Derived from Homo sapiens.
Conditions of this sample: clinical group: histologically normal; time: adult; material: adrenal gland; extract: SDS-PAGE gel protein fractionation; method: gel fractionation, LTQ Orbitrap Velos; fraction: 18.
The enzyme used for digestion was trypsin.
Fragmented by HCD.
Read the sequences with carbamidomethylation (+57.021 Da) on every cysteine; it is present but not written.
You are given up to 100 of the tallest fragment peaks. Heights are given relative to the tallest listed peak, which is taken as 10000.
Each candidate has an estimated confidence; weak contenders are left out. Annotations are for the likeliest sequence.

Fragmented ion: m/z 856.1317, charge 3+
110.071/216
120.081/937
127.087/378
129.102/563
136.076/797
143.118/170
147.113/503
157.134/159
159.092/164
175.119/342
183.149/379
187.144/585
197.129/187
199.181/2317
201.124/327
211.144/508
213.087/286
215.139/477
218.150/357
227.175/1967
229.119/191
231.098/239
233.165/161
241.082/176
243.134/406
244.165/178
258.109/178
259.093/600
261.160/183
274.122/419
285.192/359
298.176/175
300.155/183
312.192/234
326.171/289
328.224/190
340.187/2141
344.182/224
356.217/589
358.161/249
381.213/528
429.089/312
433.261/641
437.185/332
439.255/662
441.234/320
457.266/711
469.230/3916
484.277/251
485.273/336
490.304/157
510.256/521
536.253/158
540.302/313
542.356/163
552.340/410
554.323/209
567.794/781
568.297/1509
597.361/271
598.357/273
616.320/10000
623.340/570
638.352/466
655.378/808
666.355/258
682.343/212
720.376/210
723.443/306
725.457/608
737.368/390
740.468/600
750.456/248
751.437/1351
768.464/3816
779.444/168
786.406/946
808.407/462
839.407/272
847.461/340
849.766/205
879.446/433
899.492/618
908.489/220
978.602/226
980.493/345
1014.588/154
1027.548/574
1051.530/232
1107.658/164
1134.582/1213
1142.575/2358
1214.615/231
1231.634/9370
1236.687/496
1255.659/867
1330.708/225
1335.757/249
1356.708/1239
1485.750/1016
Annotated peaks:
* 175.119 = y(1)
* 666.355 = y(5)
* 779.444 = y(6)
* 908.489 = y(7)
* 1134.582 = y(9)
* 567.794 = y(9)^2+
* 1231.634 = y(10)
* 616.320 = y(10)^2+
* 1330.708 = y(11)
* 285.192 = b(2)
* 485.273 = b(4)
* 598.357 = b(5)
* 655.378 = b(6)
* 768.464 = b(7)
* 433.261 = b(8)^2+
* 978.602 = b(9)
* 554.323 = b(10)^2+
* 1236.687 = b(11)
* 1335.757 = b(12)
* 1214.615 = y(10)-NH3
* 638.352 = b(6)-NH3
* 750.456 = b(7)-H2O
* 751.437 = b(7)-NH3
* 129.102 = a(1)
* 740.468 = a(7)
* 183.149 = internal IP-CO
* 187.144 = internal LT-CO
* 197.129 = internal VP
* 201.124 = internal EV-CO
* 211.144 = internal IP
* 215.139 = internal LT
* 229.119 = internal EV
* 231.098 = internal EE-CO
* 241.082 = internal EE-H2O
* 243.134 = internal EL
* 259.093 = internal EE
* 300.155 = internal ELG
* 326.171 = internal EVP
* 340.187 = internal PLE
* 358.161 = internal EEV
* 469.230 = internal PLEE
* 568.297 = internal PLEEV
* 136.076 = Y immonium
Sequence: [Carbamyl]-LKAELGIPLEEVPPEEINYLTR
Probability: 99%
Formula: C116H188N28O37
Monoisotopic mass: 2565.3690 Da
Mass error: +1.7 ppm
Backbone bonds with an ion: 15 of 21
Order taken from the database: L1-K2, A3-E4, P14-E15, N18-T21